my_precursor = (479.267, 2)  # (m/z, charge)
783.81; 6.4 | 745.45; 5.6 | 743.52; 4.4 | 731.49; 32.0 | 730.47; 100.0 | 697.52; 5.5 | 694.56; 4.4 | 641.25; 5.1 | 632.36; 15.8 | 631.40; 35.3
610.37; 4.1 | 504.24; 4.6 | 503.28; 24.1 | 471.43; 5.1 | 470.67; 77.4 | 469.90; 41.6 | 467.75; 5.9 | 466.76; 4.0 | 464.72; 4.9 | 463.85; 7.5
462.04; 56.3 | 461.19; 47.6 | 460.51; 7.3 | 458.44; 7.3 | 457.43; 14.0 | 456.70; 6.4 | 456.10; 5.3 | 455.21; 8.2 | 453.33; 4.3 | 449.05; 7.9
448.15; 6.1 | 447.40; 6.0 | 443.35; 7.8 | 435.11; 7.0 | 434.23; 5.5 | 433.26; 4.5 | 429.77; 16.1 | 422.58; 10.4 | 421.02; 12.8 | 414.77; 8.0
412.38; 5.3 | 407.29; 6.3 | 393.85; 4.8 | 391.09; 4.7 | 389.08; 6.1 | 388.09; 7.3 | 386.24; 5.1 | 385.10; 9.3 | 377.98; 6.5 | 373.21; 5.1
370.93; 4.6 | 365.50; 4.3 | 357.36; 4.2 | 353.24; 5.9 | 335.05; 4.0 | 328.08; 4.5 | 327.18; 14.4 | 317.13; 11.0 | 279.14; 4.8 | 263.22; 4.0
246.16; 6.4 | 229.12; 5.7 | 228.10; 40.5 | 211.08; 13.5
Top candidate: VQVQWAAR, probability 99%
Mods: none; Molecular formula: C43H68N14O11; Theoretical neutral mass: 956.5192 Da; Explained intensity: 49%; Cleavages seen: 6 of 7; Order taken from the database: A7-R8
Assignments: 211.08 [b2-NH3+]; 228.10 [b2+]; 246.16 [y2+]; 317.13 [y3+]; 327.18 [b3+]; 429.77 [y7++]; 455.21 [b4+]; 470.67 [precursor-H2O++]; 503.28 [y4+]; 504.24 [y4+ 13C]; 631.40 [y5+]; 632.36 [y5+ 13C]; 641.25 [b5+]; 730.47 [y6+]; 731.49 [y6+ 13C]

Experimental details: Conditions of this sample: organism: uncultivated soil bacteria; material: soil (bacterial protein); setting: grassland soil, untreated control area, 5-10 cm depth. Digestion was done with trypsin. Mass spectrometer used: LTQ Orbitrap. The fragment scans are low resolution (about ±0.5 m/z).